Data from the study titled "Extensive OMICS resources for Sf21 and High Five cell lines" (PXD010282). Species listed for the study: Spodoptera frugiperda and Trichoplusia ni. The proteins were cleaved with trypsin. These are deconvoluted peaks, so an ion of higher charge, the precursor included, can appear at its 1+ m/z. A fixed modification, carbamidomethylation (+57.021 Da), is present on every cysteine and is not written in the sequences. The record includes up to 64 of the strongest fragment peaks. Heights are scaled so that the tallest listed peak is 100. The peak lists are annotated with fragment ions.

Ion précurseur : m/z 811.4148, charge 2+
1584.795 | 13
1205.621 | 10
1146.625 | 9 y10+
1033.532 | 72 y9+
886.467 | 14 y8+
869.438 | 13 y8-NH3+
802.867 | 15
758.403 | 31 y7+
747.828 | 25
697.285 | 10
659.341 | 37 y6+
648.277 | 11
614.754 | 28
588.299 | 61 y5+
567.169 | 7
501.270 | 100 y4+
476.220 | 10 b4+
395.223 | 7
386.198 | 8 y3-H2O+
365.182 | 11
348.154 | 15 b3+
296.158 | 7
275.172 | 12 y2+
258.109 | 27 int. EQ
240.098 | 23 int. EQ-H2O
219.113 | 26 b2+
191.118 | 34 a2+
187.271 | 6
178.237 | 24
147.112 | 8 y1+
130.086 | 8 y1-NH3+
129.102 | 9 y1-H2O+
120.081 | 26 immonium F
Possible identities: {"AFEQIFQVASPEQK": "very high, 99%"}
Modified residues: none
Chemical formula: C74H112N18O23
Calculated monoisotopic mass: 1620.8148 Da
Precursor mass error: +0.2 ppm
Matched intensity: 76%
Bond coverage: 11 of 13
From protein: Nucleolar protein 9 (LOC113494430, A0A7E5VJV3)
Measured neutral mass: 1620.815 Da